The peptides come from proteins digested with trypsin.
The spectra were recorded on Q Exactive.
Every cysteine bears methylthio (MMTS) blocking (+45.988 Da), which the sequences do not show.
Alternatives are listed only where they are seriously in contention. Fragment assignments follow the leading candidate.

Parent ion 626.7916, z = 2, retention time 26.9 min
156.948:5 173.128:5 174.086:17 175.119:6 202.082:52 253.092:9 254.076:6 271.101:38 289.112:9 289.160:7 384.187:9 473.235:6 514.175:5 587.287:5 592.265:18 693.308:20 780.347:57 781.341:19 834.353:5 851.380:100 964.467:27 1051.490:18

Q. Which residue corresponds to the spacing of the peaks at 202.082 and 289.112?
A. The match is serine (S): gap 87.030, residue mass 87.032.

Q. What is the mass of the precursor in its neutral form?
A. 1251.569 Da, where the mass equals 2 times (m/z − 1.00728).

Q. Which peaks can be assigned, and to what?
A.
174.086  a2+
175.119  y1+
202.082  b2+
271.101  b3-H2O+
289.112  b3+
289.160  y2+
384.187  b4-H2O+
473.235  b5+
592.265  y5+
693.308  y6+
780.347  y7+
834.353  y8-NH3+
851.380  y8+
964.467  y9+
1051.490  y10+

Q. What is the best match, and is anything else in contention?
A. {"NSSIASTSSENR": "99%"}

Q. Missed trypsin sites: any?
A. No, none.